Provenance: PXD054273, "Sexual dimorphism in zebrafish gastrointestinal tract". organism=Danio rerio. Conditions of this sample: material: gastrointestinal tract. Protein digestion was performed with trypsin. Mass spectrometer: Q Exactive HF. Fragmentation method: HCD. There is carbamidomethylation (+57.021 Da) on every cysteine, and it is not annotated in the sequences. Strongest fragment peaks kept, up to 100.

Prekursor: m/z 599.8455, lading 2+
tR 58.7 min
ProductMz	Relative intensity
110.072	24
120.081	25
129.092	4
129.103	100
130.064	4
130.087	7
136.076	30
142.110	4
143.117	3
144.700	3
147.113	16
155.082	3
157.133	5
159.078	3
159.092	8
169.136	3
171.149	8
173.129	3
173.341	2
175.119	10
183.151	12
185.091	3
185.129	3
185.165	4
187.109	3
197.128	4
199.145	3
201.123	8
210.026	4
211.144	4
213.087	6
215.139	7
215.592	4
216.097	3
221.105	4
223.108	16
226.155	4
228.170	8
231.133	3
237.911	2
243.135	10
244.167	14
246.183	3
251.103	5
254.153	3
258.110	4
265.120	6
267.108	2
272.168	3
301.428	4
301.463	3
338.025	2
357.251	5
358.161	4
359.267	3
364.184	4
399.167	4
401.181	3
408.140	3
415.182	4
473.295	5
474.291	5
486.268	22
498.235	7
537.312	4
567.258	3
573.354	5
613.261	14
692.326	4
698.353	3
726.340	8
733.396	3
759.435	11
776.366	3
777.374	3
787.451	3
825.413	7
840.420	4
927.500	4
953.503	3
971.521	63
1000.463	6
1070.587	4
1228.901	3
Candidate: KVPDWVDIVK, 99%
Modifications: none | Calculated monoisotopic mass: 1197.6758 Da | Explained intensity: 46% | Backbone bonds with an ion: 8 of 9 | Protein's organism: Danio rerio | Observed mass: 1197.676 Da | Order taken from the database: P3-D4
Assignments:
y(1)-18: 129.103
y(1)-17: 130.087
y(1): 147.113
imm. W: 159.092
b(2)-17: 211.144
b(2): 228.170
y(2): 246.183
y(3): 359.267
int PDW: 399.167
int DWV: 401.181
y(4): 474.291
y(8)^2: 486.268
int VPDW: 498.235
y(5): 573.354
int PDWVD: 613.261
int PDWVDI: 726.340
y(6): 759.435
b(7): 840.420
b(8): 953.503
y(8): 971.521
y(9): 1070.587